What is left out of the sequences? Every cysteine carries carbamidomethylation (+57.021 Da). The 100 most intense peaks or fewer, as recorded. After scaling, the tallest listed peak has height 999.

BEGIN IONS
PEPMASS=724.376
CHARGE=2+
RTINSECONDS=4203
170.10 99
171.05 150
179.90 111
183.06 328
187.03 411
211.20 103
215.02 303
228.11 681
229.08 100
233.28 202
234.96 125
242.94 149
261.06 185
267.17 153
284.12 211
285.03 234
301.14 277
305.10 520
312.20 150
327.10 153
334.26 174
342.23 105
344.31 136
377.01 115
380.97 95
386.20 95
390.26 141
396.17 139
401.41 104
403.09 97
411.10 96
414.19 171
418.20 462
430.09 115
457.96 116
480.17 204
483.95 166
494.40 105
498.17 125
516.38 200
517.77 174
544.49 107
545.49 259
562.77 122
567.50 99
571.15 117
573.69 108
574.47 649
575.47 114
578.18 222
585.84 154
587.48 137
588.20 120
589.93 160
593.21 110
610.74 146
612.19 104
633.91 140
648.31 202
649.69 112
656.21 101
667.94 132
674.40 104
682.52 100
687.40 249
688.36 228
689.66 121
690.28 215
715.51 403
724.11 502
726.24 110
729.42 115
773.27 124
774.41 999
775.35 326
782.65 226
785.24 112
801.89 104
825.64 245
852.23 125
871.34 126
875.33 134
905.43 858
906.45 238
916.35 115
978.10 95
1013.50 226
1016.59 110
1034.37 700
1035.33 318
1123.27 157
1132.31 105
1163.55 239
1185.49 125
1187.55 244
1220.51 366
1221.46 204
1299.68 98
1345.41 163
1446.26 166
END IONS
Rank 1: LNGEEMSIGVITGK (confidence 99%)
Monoisotopic mass: 1446.7388 Da; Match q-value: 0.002; Protein: Glutamate dehydrogenase (gluD, D6GU59); Organism: Filifactor alocis; Neutral mass: 1446.737 Da
Assigned peaks:
y3 +TGK: 305.10
y4 +I: 418.20
y6 +GV: 574.47
y7 +I: 687.40
y7++: 344.31
y8 +S: 774.41
y9 +M: 905.43
y10 +E: 1034.37
y10++: 517.77
y11 +E: 1163.55
y12 +G: 1220.51
y12++: 610.74
y13++ +N: 667.94
b2 +LN: 228.11
b3 +G: 285.03
b4 +E: 414.19
y2-NH3: 187.03
b3-H2O: 267.17
b4-H2O: 396.17
b6-H2O: 656.21
a4: 386.20
prec-H2O++: 715.51
y6 isotope: 575.47
y8 isotope: 775.35
y9 isotope: 906.45
y10 isotope: 1035.33
y12 isotope: 1221.46

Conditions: The biological source of the sample is Filifactor alocis. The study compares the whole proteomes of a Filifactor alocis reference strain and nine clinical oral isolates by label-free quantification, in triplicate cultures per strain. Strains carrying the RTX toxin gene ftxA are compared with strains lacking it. The protease here was trypsin. Setup: Orbitrap Fusion, HCD. Fragments were measured at unit resolution, so match them within 0.5 m/z.